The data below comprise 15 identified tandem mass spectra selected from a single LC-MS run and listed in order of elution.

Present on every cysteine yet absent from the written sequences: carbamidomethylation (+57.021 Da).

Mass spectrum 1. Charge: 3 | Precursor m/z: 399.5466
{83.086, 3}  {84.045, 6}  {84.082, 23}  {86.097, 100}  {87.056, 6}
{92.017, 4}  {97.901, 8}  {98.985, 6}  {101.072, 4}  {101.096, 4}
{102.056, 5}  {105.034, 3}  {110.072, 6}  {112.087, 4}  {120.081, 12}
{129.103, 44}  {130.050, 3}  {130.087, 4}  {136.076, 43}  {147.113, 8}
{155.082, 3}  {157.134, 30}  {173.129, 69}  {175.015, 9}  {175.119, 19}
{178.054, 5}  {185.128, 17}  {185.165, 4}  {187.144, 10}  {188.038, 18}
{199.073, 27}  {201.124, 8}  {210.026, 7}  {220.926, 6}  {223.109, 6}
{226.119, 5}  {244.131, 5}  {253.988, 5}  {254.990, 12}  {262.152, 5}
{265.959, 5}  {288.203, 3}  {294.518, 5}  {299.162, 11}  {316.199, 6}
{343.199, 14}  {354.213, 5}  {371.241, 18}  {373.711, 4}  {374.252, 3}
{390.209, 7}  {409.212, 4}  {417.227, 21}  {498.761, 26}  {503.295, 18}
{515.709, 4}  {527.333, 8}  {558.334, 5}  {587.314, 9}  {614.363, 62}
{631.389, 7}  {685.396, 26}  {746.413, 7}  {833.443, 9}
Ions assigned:
  84.045 imm. Q-NH3
  84.082 imm. K-NH3
  86.097 imm. L/I
  101.072 imm. Q
  112.087 imm. R-NH3
  136.076 imm. Y
  173.129 a2
  175.119 y1
  201.124 b2
  244.131 int DK
  262.152 y2
  316.199 y5^2+
  373.711 y6^2+
  390.209 y3
  417.227 y7^2+
  498.761 y8^2+
  503.295 y4
  614.363 y5-NH3
  631.389 y5
  746.413 y6
  833.443 y7
What it could be: {"SIYSDKLQSR": "99%"}

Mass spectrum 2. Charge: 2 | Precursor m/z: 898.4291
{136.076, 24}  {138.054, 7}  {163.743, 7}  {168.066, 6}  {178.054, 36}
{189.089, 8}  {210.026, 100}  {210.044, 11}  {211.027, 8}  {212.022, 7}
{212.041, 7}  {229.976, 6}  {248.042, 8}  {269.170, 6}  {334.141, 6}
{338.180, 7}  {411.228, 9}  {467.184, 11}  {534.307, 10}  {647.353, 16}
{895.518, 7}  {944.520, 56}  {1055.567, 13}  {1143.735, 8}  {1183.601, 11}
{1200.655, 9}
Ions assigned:
  136.076 imm. Y
  189.089 b2
  334.141 b3-H2O
  411.228 y3
  467.184 b4
  534.307 int PTVHV
  647.353 y5
  944.520 y8
  1055.567 y9-NH3
  1183.601 y10-NH3
  1200.655 y10
What it could be: {"TSYDEQQPTVHVTYK": "90%"}

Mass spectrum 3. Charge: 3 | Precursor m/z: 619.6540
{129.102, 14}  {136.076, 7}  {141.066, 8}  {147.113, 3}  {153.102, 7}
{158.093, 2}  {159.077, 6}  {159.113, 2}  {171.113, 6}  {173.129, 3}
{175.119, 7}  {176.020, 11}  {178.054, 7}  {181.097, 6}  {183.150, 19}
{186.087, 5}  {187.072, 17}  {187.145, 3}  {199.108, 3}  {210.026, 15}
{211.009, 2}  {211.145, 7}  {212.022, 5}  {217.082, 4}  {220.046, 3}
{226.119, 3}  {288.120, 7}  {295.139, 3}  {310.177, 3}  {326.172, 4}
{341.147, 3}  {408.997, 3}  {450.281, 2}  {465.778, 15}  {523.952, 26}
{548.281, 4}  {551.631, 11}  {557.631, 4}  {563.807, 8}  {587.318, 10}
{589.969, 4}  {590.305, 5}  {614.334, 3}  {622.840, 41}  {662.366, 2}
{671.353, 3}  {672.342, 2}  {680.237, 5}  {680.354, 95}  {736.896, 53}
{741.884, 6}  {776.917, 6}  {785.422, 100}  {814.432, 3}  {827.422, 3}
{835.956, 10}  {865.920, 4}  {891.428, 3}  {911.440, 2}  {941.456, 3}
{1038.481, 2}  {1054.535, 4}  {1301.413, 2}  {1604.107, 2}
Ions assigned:
  158.093 y1-NH3
  159.077 a2
  171.113 int TP-CO
  175.119 y1
  181.097 int TP-H2O
  183.150 int PI-CO
  186.087 int AN
  187.072 b2
  199.108 int TP
  211.145 int PI
  217.082 int DT
  288.120 b3
  326.172 int PID
  465.778 y8^2+
  523.952 y14^3+
  548.281 y5
  557.631 y15^3+
  587.318 y10^2+
  622.840 y11^2+
  671.353 y12-H2O^2+
  680.354 y12^2+
  736.896 y13^2+
  785.422 y14^2+
What it could be: {"ADTPIDANEIRITSQGR": "99%"}

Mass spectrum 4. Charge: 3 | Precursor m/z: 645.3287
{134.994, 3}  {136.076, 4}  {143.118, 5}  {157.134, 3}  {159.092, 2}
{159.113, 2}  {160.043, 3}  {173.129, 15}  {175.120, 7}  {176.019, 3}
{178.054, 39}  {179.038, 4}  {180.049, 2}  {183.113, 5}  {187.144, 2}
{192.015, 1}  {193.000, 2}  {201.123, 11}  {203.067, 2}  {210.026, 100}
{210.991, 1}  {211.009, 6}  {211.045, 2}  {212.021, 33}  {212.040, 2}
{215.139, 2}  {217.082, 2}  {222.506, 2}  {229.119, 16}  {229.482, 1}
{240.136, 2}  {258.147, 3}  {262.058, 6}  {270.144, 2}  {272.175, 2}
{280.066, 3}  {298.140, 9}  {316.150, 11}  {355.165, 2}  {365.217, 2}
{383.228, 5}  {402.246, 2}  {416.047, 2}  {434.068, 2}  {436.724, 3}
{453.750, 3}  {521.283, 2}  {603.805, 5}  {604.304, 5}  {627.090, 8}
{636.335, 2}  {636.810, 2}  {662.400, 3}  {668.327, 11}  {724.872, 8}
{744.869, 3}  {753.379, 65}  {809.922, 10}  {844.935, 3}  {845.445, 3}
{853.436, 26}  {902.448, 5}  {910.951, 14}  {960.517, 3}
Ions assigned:
  175.120 y1
  201.123 a2
  203.067 int DS
  229.119 b2
  240.136 int SIG-H2O
  258.147 int SIG
  298.140 b3-H2O
  316.150 b3
  521.283 y4
  603.805 y10^2+
  604.304 y10^2+ isotope
  668.327 y11^2+
  724.872 y12^2+
  744.869 y13-NH3^2+
  753.379 y13^2+
  809.922 y14^2+
  845.445 y7-NH3
  853.436 y15^2+
  910.951 y16^2+
What it could be: {"LDSIGLENTEANRQAFR": "99%"}

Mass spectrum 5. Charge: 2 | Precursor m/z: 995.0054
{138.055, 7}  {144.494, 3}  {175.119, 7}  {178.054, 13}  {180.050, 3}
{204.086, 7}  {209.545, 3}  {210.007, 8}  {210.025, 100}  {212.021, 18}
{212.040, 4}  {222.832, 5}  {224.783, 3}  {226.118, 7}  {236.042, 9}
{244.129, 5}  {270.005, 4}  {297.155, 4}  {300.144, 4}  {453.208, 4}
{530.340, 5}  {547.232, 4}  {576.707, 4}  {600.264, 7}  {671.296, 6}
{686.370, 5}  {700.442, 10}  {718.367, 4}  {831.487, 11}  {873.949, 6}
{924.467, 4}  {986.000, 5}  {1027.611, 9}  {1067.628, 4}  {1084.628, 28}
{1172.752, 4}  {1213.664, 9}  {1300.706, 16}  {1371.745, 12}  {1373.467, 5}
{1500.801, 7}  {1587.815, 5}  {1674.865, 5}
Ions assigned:
  175.119 y1
  226.118 b3-H2O
  244.129 b3
  297.155 b4-H2O
  530.340 y4
  600.264 b7-H2O
  671.296 b8-H2O
  686.370 y13^2+
  700.442 y6
  831.487 y7
  986.000 precursor-H2O^2+
  1027.611 y9
  1084.628 y10
  1213.664 y11
  1300.706 y12
  1371.745 y13
  1500.801 y14
  1587.815 y15
  1674.865 y16
What it could be: {"AATASSEASEGPVMGLINKR": "99%"}

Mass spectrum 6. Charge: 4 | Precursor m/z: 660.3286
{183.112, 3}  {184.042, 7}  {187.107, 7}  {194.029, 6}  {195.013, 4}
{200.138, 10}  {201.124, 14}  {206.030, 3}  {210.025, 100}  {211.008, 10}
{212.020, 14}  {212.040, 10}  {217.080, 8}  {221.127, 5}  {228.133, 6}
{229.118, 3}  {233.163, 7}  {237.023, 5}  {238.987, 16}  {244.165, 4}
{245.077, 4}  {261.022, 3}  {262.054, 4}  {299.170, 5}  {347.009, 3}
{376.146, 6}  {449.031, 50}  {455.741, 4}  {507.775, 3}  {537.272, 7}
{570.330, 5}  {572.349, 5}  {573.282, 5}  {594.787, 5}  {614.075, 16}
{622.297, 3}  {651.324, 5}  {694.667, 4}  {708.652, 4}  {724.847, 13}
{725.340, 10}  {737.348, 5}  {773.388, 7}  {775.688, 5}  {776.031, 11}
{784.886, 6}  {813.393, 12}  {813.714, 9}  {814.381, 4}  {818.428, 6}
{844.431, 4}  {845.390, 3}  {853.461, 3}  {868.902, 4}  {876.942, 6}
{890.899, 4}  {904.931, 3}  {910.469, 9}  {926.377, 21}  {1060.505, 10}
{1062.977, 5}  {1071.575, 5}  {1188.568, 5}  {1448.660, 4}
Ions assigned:
  183.112 b2-H2O
  201.124 b2
  455.741 y9^2+
  537.272 y10^2+
  572.349 y5
  594.787 y11^2+
  724.847 y13^2+
  737.348 y21^3+
  775.688 y22^3+
  813.393 y23^3+
  845.390 y16-H2O^2+
  853.461 y8
  910.469 y9
  1188.568 y11
  1448.660 y13
What it could be: {"SLIDESTGKSATPYDYGSGHLNLGR": "90%"}

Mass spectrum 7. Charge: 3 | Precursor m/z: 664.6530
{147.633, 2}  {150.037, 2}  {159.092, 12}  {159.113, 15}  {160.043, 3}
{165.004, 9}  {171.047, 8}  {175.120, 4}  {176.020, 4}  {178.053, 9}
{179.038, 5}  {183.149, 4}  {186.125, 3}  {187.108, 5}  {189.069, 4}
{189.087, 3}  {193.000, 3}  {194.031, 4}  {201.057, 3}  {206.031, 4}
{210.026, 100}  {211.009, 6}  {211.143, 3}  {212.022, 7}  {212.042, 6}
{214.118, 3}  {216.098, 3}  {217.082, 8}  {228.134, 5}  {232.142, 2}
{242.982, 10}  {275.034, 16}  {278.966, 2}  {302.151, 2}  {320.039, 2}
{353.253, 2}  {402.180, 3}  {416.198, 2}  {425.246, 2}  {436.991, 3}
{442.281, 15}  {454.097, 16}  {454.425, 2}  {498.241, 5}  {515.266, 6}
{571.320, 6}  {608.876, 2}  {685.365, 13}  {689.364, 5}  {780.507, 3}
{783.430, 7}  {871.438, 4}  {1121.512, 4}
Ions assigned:
  159.092 imm. W
  175.120 y1
  216.098 a3
  232.142 y2
  425.246 y4-NH3
  442.281 y4
  571.320 y5
  685.365 y6
  689.364 b7
  871.438 y7
  1121.512 b11
What it could be: {"ADGKFAVSEDTWNEPLGR": "90%"}

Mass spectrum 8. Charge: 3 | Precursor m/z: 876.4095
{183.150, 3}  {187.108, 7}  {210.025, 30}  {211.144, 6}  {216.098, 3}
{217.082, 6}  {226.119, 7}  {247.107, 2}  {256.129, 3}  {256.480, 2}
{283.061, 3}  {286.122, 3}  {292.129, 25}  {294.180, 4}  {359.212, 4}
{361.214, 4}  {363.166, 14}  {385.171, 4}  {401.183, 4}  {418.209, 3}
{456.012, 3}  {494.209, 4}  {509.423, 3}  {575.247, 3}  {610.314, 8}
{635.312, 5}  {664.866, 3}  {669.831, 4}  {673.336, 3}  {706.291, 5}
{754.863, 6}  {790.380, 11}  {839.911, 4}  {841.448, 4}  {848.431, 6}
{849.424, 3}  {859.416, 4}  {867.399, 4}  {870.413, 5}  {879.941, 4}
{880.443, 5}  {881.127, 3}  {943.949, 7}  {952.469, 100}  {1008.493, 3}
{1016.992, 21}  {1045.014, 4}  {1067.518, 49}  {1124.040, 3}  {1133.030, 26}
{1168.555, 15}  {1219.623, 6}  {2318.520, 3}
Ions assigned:
  216.098 int TN
  226.119 int PQ
  292.129 b3
  363.166 b4
  494.209 b5
  610.314 y10^2+
  706.291 b7-H2O
  754.863 y13^2+
  790.380 y14^2+
  839.911 y15^2+
  870.413 precursor-H2O^3+
  943.949 y17-NH3^2+
  952.469 y17^2+
  1016.992 y18^2+
  1067.518 y19^2+
  1124.040 y20-H2O^2+
  1133.030 y20^2+
  1168.555 y21^2+
  1219.623 y10
What it could be: {"SGFAMTEPQVASSDATNIECSIRR": "90%"}

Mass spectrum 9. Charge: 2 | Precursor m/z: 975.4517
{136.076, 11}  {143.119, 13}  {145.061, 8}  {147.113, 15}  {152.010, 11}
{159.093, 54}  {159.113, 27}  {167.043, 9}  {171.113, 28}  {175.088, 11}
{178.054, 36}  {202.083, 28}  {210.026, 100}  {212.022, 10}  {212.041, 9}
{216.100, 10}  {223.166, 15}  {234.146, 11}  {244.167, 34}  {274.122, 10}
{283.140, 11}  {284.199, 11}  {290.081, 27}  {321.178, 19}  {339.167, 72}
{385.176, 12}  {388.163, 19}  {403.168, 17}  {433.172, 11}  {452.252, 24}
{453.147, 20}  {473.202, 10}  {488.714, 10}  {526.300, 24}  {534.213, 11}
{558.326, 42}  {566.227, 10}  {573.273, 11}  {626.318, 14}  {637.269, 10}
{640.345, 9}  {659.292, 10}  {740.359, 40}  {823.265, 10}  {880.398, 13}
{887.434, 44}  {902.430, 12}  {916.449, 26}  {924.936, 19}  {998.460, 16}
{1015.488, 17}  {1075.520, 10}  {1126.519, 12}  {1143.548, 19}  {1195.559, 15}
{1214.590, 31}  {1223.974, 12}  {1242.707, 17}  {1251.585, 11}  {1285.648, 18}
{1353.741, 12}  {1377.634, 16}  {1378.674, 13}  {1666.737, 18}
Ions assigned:
  136.076 imm. Y
  143.119 a2
  147.113 y1
  171.113 b2
  216.100 int GGT
  234.146 y2
  284.199 b3
  321.178 y3
  403.168 int ICE
  453.147 int CEY
  566.227 int ICEY
  573.273 b5
  626.318 y6
  740.359 y8
  887.434 y9
  998.460 y10-NH3
  1015.488 y10
  1126.519 y11-NH3
  1143.548 y11
  1214.590 y12
  1377.634 y13
  1666.737 y15
What it could be: {"AVICEYAQQFGGGTFSSK": "90%"}

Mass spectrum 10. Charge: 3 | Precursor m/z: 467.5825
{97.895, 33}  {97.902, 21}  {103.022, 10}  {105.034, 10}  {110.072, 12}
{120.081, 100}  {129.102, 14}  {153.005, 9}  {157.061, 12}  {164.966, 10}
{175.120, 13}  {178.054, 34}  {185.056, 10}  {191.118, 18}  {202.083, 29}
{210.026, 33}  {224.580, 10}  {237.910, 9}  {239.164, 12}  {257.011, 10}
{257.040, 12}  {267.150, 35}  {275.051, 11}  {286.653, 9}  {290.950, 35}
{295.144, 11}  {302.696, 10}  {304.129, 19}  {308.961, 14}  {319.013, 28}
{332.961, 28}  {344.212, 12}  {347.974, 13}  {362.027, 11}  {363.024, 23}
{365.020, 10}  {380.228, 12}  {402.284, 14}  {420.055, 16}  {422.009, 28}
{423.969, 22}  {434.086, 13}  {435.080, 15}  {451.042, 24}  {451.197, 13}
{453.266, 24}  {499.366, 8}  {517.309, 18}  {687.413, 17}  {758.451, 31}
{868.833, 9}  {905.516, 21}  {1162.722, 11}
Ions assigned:
  120.081 imm. F
  175.120 y1
  185.056 b2-NH3
  202.083 b2
  344.212 y6^2+
  402.284 y3
  453.266 y8^2+
  517.309 y4
  687.413 y6
  758.451 y7
  905.516 y8
What it could be: {"SNFFFAGIDKVR": "99%"}

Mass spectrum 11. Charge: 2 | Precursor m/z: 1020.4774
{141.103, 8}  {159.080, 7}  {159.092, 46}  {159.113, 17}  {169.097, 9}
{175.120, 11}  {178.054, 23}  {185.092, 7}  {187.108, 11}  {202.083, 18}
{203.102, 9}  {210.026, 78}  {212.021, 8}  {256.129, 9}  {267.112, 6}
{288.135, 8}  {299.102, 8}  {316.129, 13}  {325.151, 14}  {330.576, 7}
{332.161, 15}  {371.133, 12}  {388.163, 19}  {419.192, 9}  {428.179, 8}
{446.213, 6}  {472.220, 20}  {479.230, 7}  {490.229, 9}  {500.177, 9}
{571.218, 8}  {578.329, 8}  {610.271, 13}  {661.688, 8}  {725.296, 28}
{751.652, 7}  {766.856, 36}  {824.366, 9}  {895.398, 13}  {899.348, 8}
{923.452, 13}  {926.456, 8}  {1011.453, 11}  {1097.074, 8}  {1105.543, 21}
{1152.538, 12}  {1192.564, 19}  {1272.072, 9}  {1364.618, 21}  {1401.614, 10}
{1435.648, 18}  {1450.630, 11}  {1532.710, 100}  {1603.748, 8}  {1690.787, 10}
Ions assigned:
  141.103 int AP-CO
  169.097 int AP
  185.092 b2-H2O
  187.108 y2-NH3
  203.102 b2
  256.129 int SAP
  332.161 b3-H2O
  419.192 b4-H2O
  428.179 int PAGDS
  479.230 y5
  490.229 b5-H2O
  610.271 y6
  725.296 y7
  766.856 y16^2+
  824.366 y8
  895.398 y9
  1011.453 precursor-H2O^2+
  1105.543 y11
  1192.564 y12
  1364.618 y14
  1435.648 y15
  1532.710 y16
  1603.748 y17
  1690.787 y18
What it could be: {"TTFSAPAGDSPLAVDMGSMGK": "99%"}

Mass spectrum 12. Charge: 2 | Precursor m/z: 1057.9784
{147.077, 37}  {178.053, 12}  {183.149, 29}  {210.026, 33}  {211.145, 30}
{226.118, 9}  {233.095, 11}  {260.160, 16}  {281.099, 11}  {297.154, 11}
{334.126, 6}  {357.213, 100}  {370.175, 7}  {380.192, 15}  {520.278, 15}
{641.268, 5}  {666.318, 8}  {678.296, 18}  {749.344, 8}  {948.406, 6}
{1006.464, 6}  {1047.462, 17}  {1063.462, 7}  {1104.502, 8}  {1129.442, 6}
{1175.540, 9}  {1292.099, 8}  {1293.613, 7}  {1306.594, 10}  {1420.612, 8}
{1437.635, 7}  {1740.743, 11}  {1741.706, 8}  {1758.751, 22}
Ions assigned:
  147.077 y1
  183.149 int PL-CO
  211.145 int PL
  226.118 b3-H2O
  260.160 y2
  334.126 int AMM
  357.213 y3
  520.278 y4
  1104.502 b11
  1175.540 b12
  1306.594 b13
  1420.612 b14-NH3
  1437.635 b14
  1740.743 b17-H2O
  1741.706 b17-NH3
  1758.751 b17
What it could be: {"GVSEDTGKCGIAMMASYPLQ": "90%"}

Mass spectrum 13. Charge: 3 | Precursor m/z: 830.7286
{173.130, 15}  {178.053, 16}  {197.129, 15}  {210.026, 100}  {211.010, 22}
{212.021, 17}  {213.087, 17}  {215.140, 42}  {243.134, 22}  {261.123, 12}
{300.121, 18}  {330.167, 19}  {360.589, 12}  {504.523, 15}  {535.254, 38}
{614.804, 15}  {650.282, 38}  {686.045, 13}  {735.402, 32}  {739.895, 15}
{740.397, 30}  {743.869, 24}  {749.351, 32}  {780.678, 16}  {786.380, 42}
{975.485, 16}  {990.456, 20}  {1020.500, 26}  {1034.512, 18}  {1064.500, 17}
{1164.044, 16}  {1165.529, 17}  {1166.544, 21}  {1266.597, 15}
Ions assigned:
  215.140 a2
  243.134 b2
  300.121 int SPD
  330.167 b3
  535.254 y4
  650.282 y5
  749.351 y6
  1020.500 b10-H2O
  1064.500 y9
  1164.044 b21-NH3^2+
  1165.529 y10
  1266.597 y11
What it could be: {"EISPDPKSPSWTTDSLVDWDSK": "90%"}

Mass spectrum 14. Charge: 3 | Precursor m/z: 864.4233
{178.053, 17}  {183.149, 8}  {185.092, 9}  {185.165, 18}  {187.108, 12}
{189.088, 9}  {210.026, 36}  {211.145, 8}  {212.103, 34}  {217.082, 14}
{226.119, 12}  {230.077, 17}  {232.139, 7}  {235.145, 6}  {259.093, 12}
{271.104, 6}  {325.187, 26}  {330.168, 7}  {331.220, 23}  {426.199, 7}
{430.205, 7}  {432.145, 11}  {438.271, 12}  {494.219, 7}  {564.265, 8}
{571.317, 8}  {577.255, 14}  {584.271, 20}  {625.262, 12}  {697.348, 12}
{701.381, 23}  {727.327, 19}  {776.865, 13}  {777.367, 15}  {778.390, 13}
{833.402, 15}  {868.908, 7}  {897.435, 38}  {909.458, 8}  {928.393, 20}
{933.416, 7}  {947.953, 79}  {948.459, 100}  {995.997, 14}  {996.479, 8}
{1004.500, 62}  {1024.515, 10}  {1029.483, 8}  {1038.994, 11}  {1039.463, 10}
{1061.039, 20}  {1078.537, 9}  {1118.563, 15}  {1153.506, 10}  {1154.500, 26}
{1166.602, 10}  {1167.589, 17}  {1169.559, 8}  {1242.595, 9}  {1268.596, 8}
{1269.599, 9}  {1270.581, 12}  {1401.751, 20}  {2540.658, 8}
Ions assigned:
  212.103 int GGP
  325.187 int PNL
  331.220 y2
  438.271 int PNLL
  564.265 y9^2+
  584.271 b6
  697.348 b7
  727.327 y13^2+
  776.865 y14^2+
  777.367 y14^2+ isotope
  778.390 y6
  833.402 y15^2+
  868.908 y16^2+
  897.435 y17^2+
  947.953 y18^2+
  948.459 y18^2+ isotope
  995.997 y19-NH3^2+
  1004.500 y19^2+
  1039.463 y8-NH3
  1061.039 y20^2+
  1166.602 y22^2+
What it could be: {"GSDPNLLTGAIVGGPDAYDNFADRR": "99%"}

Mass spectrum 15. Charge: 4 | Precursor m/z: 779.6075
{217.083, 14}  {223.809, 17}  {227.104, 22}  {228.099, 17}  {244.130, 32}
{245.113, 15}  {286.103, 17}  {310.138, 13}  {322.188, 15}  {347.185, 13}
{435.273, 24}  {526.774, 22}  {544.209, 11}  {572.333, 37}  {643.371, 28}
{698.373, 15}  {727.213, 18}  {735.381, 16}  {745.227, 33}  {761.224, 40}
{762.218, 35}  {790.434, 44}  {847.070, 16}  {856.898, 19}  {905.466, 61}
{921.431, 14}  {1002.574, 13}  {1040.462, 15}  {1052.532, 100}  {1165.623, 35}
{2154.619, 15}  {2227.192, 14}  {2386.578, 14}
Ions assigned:
  217.083 int SE
  227.104 int PE
  228.099 b3-H2O
  322.188 y2
  435.273 y3
  526.774 y8^2+
  572.333 y4
  643.371 y5
  698.373 int PETKEL
  790.434 y6
  847.070 y20^3+
  856.898 y13^2+
  905.466 y7
  921.431 y14^2+
  1052.532 y8
  1165.623 y9
What it could be: {"ASSSEDPETKELEMDDWLFDFAHLFR": "90%"}

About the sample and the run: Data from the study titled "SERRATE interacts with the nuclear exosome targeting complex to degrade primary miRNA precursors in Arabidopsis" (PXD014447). The sample under study is from Arabidopsis thaliana. Co-immunoprecipitation with tagged NEXT complex subunits (ZCCHC8A, ZCCHC8B, RBM7) and SERRATE from Arabidopsis flowers was used to identify interaction partners, compared with control IPs in wild-type Col-0. The study tests whether SERRATE recruits the nuclear exosome targeting complex to degrade primary miRNA precursors. Enzyme used for proteolysis: trypsin. For these measurements the instrument was Q Exactive.